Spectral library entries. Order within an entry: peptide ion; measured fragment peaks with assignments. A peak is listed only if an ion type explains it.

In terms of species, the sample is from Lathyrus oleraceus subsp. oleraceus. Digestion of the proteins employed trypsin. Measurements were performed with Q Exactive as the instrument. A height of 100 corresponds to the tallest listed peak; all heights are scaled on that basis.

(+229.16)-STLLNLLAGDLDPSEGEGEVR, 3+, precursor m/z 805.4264
mz:167.081 ab:2.8 ion:int(PS-H2O)
mz:175.119 ab:12.6 ion:y_1
mz:185.092 ab:3.4 ion:int(PS)
mz:187.071 ab:3.9 ion:int(EG)
mz:201.123 ab:5.4 ion:int(DL-CO)
mz:228.134 ab:5.7 ion:int(LN)
mz:229.118 ab:5.6 ion:int(DL)
mz:230.170 ab:16.9 ion:whole tag
mz:244.093 ab:8.3 ion:int(AGD)
mz:257.161 ab:2.7 ion:y_2-NH3
mz:274.187 ab:15.2 ion:y_2
mz:317.202 ab:2.9 ion:b_1
mz:418.250 ab:10.4 ion:b_2
mz:460.251 ab:7.5 ion:y_4
mz:503.338 ab:4.5 ion:a_3
mz:531.334 ab:39.2 ion:b_3
mz:644.418 ab:37.0 ion:b_4
mz:646.316 ab:17.2 ion:y_6
mz:730.468 ab:6.0 ion:a_5
mz:758.461 ab:100.0 ion:b_5
mz:775.359 ab:3.8 ion:y_7
mz:843.552 ab:4.1 ion:a_6
mz:862.388 ab:10.6 ion:y_8
mz:871.545 ab:38.2 ion:b_6
mz:941.430 ab:6.4 ion:y_9-H2O
mz:959.443 ab:71.6 ion:y_9
mz:984.628 ab:3.5 ion:b_7
mz:1074.470 ab:3.1 ion:y_10
Match confidence: secure, 99%

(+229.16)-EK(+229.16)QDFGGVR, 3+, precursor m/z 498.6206
mz:120.081 ab:15.2 ion:Imm-F
mz:158.092 ab:22.7 ion:y_1-NH3
mz:175.119 ab:51.2 ion:y_1
mz:230.170 ab:84.4 ion:whole tag
mz:359.213 ab:14.3 ion:b_1
mz:388.229 ab:10.6 ion:y_4
mz:518.271 ab:9.3 ion:y_5-NH3
mz:535.299 ab:86.5 ion:y_5
mz:688.475 ab:10.6 ion:a_2
mz:959.556 ab:100.0 ion:b_4
mz:1106.625 ab:9.6 ion:b_5
mz:1135.646 ab:12.4 ion:y_8
mz:1163.646 ab:32.0 ion:b_6
mz:1192.672 ab:17.4 ion:a_7
mz:1220.667 ab:43.3 ion:b_7
mz:1493.848 ab:44.5 ion:precursor
Match confidence: secure, 99%

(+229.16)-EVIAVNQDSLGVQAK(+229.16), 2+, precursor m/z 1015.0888
mz:230.170 ab:73.5 ion:whole tag
mz:243.109 ab:4.9 ion:int(NQ)
mz:285.155 ab:3.8 ion:int(AVN)
mz:331.217 ab:29.6 ion:a_1
mz:358.135 ab:4.8 ion:int(NQD)
mz:359.212 ab:100.0 ion:b_1
mz:376.275 ab:32.3 ion:y_1
mz:430.286 ab:36.0 ion:a_2
mz:447.313 ab:34.3 ion:y_2
mz:458.281 ab:98.0 ion:b_2
mz:543.370 ab:18.4 ion:a_3
mz:558.344 ab:9.6 ion:y_3-NH3
mz:571.365 ab:83.0 ion:b_3
mz:575.371 ab:30.9 ion:y_3
mz:614.406 ab:7.6 ion:a_4
mz:642.402 ab:89.0 ion:b_4
mz:674.441 ab:11.0 ion:y_4
mz:713.477 ab:5.6 ion:a_5
mz:731.461 ab:28.9 ion:y_5
mz:741.470 ab:37.8 ion:b_5
mz:844.543 ab:6.8 ion:y_6
mz:855.514 ab:11.9 ion:b_6
mz:931.576 ab:22.5 ion:y_7
mz:1046.605 ab:7.9 ion:y_8
mz:1098.597 ab:12.3 ion:b_8
mz:1157.639 ab:3.5 ion:y_9-NH3
mz:1185.633 ab:8.1 ion:b_9
mz:1288.704 ab:8.4 ion:y_10
mz:1458.803 ab:4.4 ion:y_12
Match confidence: secure, 99%

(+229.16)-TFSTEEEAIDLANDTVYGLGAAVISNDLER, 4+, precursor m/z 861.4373
mz:136.076 ab:14.1 ion:Imm-Y
mz:175.119 ab:27.1 ion:y_1
mz:201.123 ab:18.3 ion:int(TV)
mz:229.118 ab:13.1 ion:int(ID)
mz:230.077 ab:11.9 ion:int(ND)
mz:230.170 ab:10.7 ion:whole tag
mz:241.082 ab:19.6 ion:int(EE-H2O)
mz:259.092 ab:29.5 ion:int(EE)
mz:300.155 ab:12.8 ion:int(AID)
mz:317.109 ab:16.5 ion:int(SND)
mz:331.218 ab:10.4 ion:b_1
mz:417.245 ab:33.6 ion:y_3
mz:478.286 ab:16.6 ion:b_2
mz:565.318 ab:20.7 ion:b_3
mz:646.317 ab:16.2 ion:y_5
mz:648.355 ab:15.6 ion:b_4-H2O
mz:666.366 ab:32.2 ion:b_4
mz:733.347 ab:51.1 ion:y_6
mz:767.411 ab:9.8 ion:a_5
mz:777.399 ab:21.5 ion:b_5-H2O
mz:795.409 ab:86.6 ion:b_5
mz:846.431 ab:68.6 ion:y_7
mz:896.458 ab:11.8 ion:a_6
mz:924.451 ab:100.0 ion:b_6
mz:945.500 ab:34.7 ion:y_8
mz:1016.537 ab:32.0 ion:y_9
mz:1035.489 ab:11.6 ion:b_7-H2O
mz:1053.494 ab:93.2 ion:b_7
mz:1087.571 ab:9.6 ion:y_10
mz:1124.531 ab:95.4 ion:b_8
mz:1144.594 ab:41.5 ion:y_11
mz:1237.616 ab:21.1 ion:b_9
mz:1314.698 ab:17.0 ion:y_13
mz:1352.645 ab:20.9 ion:b_10
mz:1477.762 ab:20.3 ion:y_14
Match confidence: secure, 99%